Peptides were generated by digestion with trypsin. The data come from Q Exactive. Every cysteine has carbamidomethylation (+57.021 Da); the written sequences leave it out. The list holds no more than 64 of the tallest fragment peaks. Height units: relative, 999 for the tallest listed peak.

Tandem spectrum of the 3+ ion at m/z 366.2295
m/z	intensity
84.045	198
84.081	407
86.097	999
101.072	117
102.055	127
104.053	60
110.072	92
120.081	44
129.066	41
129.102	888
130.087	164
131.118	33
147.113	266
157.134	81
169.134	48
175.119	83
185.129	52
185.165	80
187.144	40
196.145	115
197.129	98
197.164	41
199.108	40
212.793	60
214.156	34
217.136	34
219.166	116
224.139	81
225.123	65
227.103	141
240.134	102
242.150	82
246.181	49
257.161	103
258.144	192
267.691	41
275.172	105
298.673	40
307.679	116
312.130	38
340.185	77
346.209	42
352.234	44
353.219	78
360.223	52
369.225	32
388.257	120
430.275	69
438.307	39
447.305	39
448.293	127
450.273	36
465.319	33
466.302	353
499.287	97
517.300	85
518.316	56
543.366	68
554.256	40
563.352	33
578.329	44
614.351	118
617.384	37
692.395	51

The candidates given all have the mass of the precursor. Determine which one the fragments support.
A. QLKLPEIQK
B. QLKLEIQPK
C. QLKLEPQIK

QLKLPEIQK, labeled A.

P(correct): 99%
Labelled peaks: immonium L/I = 86.097 | y1-H2O = 129.102 | immonium K-NH3 = 84.081 | b4-NH3 = 466.302 | y1 = 147.113 | immonium E-H2O = 84.045 | y2-NH3 = 258.144 | y1-NH3 = 130.087 | int(PE) = 227.103 | immonium E = 102.055 | y3 = 388.257 | y5 = 614.351 | a1 = 101.072 | y5++ = 307.679 | y2 = 275.172 | y2-H2O = 257.161 | y4-H2O = 499.287 | y4 = 517.300 | b2 = 242.150 | b2-H2O = 224.139 | b3-NH3 = 353.219 | int(LPE) = 340.185 | b2-NH3 = 225.123 | parent-H2O+++ = 360.223 | b6-NH3 = 692.395 | b3-H2O = 352.234 | b6-H2O++ = 346.209 | int(PE-CO) = 199.108 | y5-H2O++ = 298.673 | a2 = 214.156 | b4-H2O = 465.319 | b5-NH3 = 563.352